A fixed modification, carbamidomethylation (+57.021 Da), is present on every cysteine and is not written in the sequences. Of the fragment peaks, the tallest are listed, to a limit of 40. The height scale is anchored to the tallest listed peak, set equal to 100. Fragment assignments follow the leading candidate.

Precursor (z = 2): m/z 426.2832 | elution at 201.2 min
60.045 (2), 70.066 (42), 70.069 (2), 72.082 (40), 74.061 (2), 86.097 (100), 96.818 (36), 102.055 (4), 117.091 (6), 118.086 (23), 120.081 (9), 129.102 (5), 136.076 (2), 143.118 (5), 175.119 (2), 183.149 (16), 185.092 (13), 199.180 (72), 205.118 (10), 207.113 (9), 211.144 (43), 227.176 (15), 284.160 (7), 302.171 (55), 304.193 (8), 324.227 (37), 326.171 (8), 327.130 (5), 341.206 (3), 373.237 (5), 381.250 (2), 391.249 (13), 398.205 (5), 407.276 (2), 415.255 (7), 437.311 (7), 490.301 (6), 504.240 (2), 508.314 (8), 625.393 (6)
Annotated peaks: 118.086 y1, 205.118 y2, 302.171 y3, 415.255 y4, 625.393 y6, 227.176 b2, 324.227 b3, 437.311 b4, 284.160 y3-H2O, 199.180 a2, 183.149 internal IP-CO, 185.092 internal PS, 211.144 internal IP, 508.314 internal PLLPS, 60.045 Imm-S, 70.066 Imm-P, 72.082 Imm-V, 86.097 Imm-L/I
First choice: LIPLLPSV
Confidence: 0.99
Formula: C42H74N8O10
Theoretical neutral mass: 850.5528 Da
Error: -1.1 ppm
Matched intensity: 78%
Bonds covered: 6 of 7
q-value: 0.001
Order not shown by the fragments: none

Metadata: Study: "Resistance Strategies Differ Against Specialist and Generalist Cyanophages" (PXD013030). Recorded for this sample: organism: Synechococcus; treatment: cyanophage infection. Protease for the digest: trypsin. Which instrument and fragmentation? Q Exactive and HCD.